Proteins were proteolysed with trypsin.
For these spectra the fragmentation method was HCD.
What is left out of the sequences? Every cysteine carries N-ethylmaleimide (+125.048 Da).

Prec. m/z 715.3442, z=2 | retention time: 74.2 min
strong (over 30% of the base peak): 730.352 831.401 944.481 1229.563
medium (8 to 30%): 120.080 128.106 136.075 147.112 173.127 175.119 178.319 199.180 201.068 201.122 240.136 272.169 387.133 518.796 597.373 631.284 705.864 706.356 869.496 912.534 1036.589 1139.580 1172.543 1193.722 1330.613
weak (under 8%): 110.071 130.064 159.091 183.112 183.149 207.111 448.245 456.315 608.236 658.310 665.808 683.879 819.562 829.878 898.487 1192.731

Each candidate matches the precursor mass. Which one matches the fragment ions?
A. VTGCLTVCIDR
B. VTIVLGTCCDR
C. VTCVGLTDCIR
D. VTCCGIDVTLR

A, peptide VTGCLTVCIDR.

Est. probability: 99%
Peaks accounted for: a2 (173.127) | y1 (175.119) | b2-H2O (183.112) | b2 (201.122) | b3-H2O (240.136) | int(TGC) (387.133) | y4 (631.284) | y10++ (665.808) | y5 (730.352) | y6 (831.401) | y7 (944.481) | y8 (1172.543) | y9 (1229.563) | y10 (1330.613)